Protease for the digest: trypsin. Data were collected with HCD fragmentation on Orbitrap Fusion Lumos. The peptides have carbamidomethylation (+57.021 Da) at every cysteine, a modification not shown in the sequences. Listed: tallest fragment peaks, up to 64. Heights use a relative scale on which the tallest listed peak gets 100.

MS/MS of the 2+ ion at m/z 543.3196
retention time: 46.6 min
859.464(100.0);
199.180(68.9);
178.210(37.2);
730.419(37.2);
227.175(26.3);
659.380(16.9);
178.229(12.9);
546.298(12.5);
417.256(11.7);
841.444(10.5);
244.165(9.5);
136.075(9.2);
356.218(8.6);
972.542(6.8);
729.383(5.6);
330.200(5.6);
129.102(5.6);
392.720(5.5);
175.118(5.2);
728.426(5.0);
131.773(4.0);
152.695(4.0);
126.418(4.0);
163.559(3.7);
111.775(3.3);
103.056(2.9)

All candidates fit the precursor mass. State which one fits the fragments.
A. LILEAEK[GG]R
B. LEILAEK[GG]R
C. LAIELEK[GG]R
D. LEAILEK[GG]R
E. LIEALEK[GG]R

LIEALEK[GG]R, listed as E.

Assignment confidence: very high, 99%
Matched peaks: 175.118 -> y1; 417.256 -> y2; 546.298 -> y3; 659.380 -> y4; 330.200 -> y4(2+); 730.419 -> y5; 859.464 -> y6; 972.542 -> y7; 227.175 -> b2; 356.218 -> b3; 841.444 -> y6-H2O; 199.180 -> a2